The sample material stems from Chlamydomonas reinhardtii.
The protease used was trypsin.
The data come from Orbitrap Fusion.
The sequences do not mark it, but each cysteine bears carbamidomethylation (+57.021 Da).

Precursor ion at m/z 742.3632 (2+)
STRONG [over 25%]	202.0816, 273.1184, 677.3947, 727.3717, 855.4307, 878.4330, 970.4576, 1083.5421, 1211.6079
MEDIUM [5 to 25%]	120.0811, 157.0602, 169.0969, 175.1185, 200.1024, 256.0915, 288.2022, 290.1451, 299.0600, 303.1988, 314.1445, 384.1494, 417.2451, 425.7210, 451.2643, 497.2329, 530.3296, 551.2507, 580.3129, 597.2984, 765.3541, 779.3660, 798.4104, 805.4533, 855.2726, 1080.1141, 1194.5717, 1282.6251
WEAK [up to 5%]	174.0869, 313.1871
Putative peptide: SNAQLDGAFEYLR
Probability: 0.99
Theoretical neutral mass: 1482.7103 Da | Explained intensity: 77% | Cleavages seen: 11 of 12 | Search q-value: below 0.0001 | From protein: glutamine--tRNA ligase (CHLRE_14g614900v5, A0A2K3CXL9) | Position in protein: 88-100 | Taxon: Chlamydomonas reinhardtii | Precursor neutral mass: 1482.712 Da | Stretches of unproven order: S1-N2
Fragment assignments: {"120.08": "imm. F", "174.09": "a2", "175.12": "y1", "200.10": "internal AQ", "202.08": "b2", "256.09": "b3-NH3", "273.12": "b3", "288.20": "y2", "313.19": "internal AQL", "314.14": "internal NAQ", "384.15": "b4-NH3", "451.26": "y3", "497.23": "b5-NH3", "580.31": "y4", "597.30": "y10-H2O(2+)", "727.37": "y5", "798.41": "y6", "855.43": "y7", "970.46": "y8", "1083.54": "y9", "1194.57": "y10-NH3", "1211.61": "y10", "1282.63": "y11"}